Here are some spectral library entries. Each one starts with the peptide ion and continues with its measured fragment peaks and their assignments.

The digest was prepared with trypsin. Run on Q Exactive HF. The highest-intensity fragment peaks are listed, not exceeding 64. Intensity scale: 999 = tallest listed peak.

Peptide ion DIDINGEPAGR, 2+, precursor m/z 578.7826
201.123 999 a2
129.103 576
400.231 360 y4
187.144 354
136.076 282
175.119 273 y1
700.335 267 y7
229.119 234 b2
120.081 225
344.146 221 b3
141.102 191
157.134 185
928.446 176 y9
173.129 165
586.296 131 y6
142.110 122
169.097 114
155.082 109
383.204 98 y4-NH3
169.133 97
215.140 94
683.299 92
183.113 90
159.077 87
126.054 81
138.055 81
156.103 80
240.134 80
158.092 79 y1-NH3
246.157 78
170.105 78
217.082 75
199.107 74
127.051 71
226.118 69 internal-PAG
185.092 68
189.087 66
684.324 65
727.874 61
669.346 61
392.767 60
147.113 60
171.112 59
813.422 59 y8
227.104 57
593.816 56
219.077 56
134.060 56
243.146 56
253.092 54
211.111 52 b2-H2O
141.066 52
183.151 51
336.275 51
127.087 50
608.880 49
129.066 49
235.398 49
186.088 49
212.102 49
529.547 45
166.085 44
Est. probability: 0.99